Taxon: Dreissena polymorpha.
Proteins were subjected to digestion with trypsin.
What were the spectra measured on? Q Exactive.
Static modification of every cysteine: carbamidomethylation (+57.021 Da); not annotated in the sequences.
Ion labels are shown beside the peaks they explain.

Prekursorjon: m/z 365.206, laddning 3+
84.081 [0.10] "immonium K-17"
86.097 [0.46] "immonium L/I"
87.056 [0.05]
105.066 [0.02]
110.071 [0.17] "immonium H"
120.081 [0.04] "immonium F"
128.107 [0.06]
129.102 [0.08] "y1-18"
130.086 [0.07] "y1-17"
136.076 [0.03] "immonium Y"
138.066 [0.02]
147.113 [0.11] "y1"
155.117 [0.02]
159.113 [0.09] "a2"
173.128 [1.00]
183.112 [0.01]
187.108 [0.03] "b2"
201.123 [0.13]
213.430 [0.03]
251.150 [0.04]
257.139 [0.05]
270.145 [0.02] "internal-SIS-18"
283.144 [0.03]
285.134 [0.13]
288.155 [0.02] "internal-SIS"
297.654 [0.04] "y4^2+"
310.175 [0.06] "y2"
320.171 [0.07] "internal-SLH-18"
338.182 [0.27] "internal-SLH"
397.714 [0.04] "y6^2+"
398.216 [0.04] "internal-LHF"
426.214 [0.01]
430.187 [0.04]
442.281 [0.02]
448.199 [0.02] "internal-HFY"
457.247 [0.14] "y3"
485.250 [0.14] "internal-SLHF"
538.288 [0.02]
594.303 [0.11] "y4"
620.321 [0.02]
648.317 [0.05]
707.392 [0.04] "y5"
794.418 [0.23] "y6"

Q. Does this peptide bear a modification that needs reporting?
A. Modifications to report: none.

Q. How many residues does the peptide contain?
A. A total of 9 residues.

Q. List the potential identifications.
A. VSISLHFYK
Certainty: almost certain